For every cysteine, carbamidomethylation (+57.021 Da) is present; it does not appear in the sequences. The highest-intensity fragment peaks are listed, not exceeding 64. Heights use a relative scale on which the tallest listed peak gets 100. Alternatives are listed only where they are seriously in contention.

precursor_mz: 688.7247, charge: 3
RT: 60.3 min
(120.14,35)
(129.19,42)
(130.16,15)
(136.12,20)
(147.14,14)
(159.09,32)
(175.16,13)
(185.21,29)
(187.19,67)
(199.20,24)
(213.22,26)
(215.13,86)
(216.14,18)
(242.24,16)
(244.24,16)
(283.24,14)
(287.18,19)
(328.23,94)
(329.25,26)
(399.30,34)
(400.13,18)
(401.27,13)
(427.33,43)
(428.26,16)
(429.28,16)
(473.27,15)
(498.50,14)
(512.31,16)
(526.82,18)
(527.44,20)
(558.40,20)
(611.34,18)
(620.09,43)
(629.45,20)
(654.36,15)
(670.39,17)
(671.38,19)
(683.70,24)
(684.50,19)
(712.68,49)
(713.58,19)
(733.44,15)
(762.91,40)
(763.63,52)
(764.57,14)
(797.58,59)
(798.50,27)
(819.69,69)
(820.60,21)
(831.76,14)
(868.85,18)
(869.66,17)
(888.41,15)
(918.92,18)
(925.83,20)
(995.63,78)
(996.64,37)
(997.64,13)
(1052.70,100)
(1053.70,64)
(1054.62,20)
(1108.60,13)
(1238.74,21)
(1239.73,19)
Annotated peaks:
129.19 y1-H2O
147.14 y1
159.09 immonium W
187.19 a2
215.13 b2
244.24 y4(2+)
328.23 b3
427.33 b4
428.26 b4 isotope
498.50 y10(2+)
558.40 y5
620.09 y12(2+)
629.45 y6
712.68 y15(2+)
762.91 y16(2+)
797.58 y8
798.50 y8 isotope
819.69 y17(2+)
925.83 y19(2+)
995.63 y10
996.64 y10 isotope
1052.70 y11
1053.70 y11 isotope
1238.74 y12
1239.73 y12 isotope
Proposed sequence: DVLVITGGAWGPTPAAAALRK
ID confidence: high
Calculated monoisotopic mass: 2063.1528 Da; Matched intensity: 59%; Backbone bonds with an ion: 13 of 20; From protein: Uncharacterized protein (A0A913YK56); Residues whose order the peaks leave open: D1-V2, G7-A9, P12-T13, P14-A15, A18-R20

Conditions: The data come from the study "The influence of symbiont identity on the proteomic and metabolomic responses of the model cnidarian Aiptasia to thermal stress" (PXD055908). Species of origin: Exaiptasia diaphana. Sample details: material: host tissue fraction (symbionts removed). Cleaved with trypsin. Setup: Orbitrap Fusion Lumos, HCD. Fragment m/z values are accurate only to about 0.5.